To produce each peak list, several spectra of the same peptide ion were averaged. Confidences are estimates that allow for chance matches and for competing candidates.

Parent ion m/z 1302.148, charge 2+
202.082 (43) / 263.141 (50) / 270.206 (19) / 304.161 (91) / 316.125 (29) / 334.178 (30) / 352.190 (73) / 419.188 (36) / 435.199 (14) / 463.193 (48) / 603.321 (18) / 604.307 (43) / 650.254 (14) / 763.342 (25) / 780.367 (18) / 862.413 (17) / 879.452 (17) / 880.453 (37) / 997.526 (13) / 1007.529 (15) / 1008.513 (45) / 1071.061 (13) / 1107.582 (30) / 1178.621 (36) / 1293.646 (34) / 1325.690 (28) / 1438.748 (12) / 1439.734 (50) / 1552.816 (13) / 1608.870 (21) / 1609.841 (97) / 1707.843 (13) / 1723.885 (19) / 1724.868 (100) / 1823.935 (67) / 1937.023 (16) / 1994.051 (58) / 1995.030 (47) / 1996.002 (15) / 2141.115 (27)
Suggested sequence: NSNFFGLVDGLNFAVQYLGKN(deam)ER (0.99)
Modified residues: deamidation on N21
Molecular formula: C118H175N31O36
Protein: Outer membrane porin F (ompF, P02931)
Species: Escherichia coli
Peaks accounted for:
m/z 202.082: b2
m/z 304.161: y2
m/z 316.125: b3
m/z 334.178: int. YLG
m/z 419.188: y3
m/z 435.199: a4
m/z 463.193: b4
m/z 604.307: y5
m/z 650.254: b6-NH3
m/z 763.342: b7-NH3
m/z 780.367: b7
m/z 862.413: b8-NH3
m/z 880.453: y7
m/z 997.526: y18 2+
m/z 1008.513: y8
m/z 1071.061: y19 2+
m/z 1107.582: y9
m/z 1178.621: y10
m/z 1293.646: precursor-NH3 2+
m/z 1325.690: y11
m/z 1439.734: y12
m/z 1552.816: y13
m/z 1609.841: y14
m/z 1707.843: y15-NH3
m/z 1724.868: y15
m/z 1823.935: y16
m/z 1937.023: y17
m/z 1994.051: y18
m/z 1995.030: y18 iso1
m/z 1996.002: y18 iso2
m/z 2141.115: y19

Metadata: Source organism: Escherichia coli. Ions fragmented via HCD.